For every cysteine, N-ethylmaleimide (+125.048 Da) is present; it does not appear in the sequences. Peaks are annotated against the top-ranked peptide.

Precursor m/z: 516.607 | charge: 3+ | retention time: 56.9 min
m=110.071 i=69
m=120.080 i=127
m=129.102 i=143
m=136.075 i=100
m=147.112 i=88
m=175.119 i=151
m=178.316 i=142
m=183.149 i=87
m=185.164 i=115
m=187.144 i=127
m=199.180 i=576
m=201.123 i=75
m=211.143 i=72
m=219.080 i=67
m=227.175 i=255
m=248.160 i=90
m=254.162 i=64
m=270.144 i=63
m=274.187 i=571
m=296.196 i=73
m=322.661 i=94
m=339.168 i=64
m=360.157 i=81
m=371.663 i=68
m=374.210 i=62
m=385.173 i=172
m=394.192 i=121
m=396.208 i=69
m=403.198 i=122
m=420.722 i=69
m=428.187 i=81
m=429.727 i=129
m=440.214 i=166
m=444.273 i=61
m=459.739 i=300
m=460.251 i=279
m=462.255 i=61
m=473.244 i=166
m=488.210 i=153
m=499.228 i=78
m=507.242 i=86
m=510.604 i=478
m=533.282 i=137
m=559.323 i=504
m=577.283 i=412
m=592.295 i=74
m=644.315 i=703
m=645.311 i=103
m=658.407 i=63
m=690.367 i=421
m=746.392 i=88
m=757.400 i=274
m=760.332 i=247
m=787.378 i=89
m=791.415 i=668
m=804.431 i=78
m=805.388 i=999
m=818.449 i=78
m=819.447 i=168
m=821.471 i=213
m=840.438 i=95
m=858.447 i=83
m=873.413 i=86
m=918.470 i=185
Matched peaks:
147.112	y1 +K
248.160	y2 +T
462.255	y4 +DV
577.283	y5 +D
690.367	y6 +I
791.415	y7 +T
396.208	y7²⁺
254.162	b2 +RP
644.315	b5 +FDQ
322.661	b5²⁺
757.400	b6 +L
858.447	b7 +T
429.727	b7²⁺
129.102	y1-H2O
499.228	b4-NH3
840.438	b7-H2O
420.722	b7-H2O²⁺
592.295	b10-H2O²⁺
510.604	precursor-H2O³⁺
360.157	PFD internal
120.080	imm(F)
Candidate: RPFDQLTIDDVTK, probability 99%
Modified residues: none
Matched intensity: 37%
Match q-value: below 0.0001
Peptide ends: one end was not made by the enzyme

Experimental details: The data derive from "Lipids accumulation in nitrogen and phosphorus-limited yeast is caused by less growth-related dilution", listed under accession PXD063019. Species in the dataset: Yarrowia lipolytica and Rhodotorula toruloides. Sample details: strain: IFO0880; material: cells; method: label-free data-dependent acquisition, Orbitrap Fusion Lumos. Enzymatic digestion was performed using trypsin. The data were collected using HCD fragmentation.